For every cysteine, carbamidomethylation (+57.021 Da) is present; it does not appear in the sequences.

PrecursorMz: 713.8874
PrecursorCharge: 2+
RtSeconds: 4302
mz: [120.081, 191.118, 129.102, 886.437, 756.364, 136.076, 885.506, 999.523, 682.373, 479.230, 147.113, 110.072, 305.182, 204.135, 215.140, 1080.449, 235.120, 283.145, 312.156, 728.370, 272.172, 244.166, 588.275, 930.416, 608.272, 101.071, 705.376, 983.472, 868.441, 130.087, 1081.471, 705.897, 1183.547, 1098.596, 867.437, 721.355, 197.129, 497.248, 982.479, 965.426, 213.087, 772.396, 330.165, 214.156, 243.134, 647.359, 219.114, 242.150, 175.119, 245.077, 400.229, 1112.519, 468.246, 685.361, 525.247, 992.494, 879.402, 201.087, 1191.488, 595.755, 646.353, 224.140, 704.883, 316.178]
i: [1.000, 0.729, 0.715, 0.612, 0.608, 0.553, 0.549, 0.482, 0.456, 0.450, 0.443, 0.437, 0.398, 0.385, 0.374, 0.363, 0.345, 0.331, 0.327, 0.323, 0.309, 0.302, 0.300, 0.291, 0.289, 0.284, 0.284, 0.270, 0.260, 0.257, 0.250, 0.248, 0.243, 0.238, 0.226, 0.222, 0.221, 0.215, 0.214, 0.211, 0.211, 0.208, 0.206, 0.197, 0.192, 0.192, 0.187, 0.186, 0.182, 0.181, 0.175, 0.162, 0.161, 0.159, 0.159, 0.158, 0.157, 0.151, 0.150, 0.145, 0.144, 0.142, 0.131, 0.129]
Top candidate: QLYHPEQLITGK
Est. probability: 0.90
Modified residues: none; Chemical formula: C65H103N17O19; Monoisotopic mass: 1425.7616 Da; Intensity explained: 32%; Backbone bonds with an ion: 5 of 11; Protein: Tubulin alpha chain (DPMN_057971, A0A9D4HCW2); Measured neutral mass: 1425.760 Da
Explained peaks: a_1 101.071 | imm(H) 110.072 | y_1-H2O 129.102 | y_1-NH3 130.087 | imm(Y) 136.076 | y_1 147.113 | y_2 204.135 | a_2 214.156 | b_2-H2O 224.140 | b_2 242.150 | y_3 305.182 | int PEQL 468.246 | b_4-NH3 525.247 | int PEQLIT 682.373 | p-H2O(2+) 704.883 | p-NH3(2+) 705.376 | b_7-NH3 879.402 | y_8 885.506 | b_8-NH3 992.494

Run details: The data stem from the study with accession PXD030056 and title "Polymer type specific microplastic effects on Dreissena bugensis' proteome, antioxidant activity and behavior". The sample comes from Dreissena rostriformis bugensis. The sample: material: digestive gland. Digestion was done with trypsin. Data were collected on Q Exactive HF-X.